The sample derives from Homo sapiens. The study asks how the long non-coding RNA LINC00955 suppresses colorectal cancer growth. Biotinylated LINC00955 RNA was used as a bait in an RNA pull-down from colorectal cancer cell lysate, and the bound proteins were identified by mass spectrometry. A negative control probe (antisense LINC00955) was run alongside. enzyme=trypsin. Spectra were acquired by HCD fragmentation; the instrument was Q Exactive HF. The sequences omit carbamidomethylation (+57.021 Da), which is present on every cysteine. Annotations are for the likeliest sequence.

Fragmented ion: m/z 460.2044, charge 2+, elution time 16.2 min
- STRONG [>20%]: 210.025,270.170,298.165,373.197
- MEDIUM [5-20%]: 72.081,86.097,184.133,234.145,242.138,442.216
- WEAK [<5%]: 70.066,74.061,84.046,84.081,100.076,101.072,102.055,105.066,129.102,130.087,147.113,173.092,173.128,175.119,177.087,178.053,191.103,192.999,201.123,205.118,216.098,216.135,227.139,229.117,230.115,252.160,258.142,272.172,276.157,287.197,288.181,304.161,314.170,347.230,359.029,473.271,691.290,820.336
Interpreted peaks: y1 at 175.12 | y2 at 304.16 | y5 at 691.29 | y6 at 820.34 | b2 at 229.12 | a2 at 201.12 | V immonium at 72.08 | E-H2O immonium at 84.05 | E immonium at 102.06
Rank 1: VEEEEER
Match confidence: 0.90
Alternative assignments: -
Error: +1.3 ppm
Bond coverage: 4 of 6
Residues whose order the peaks leave open: none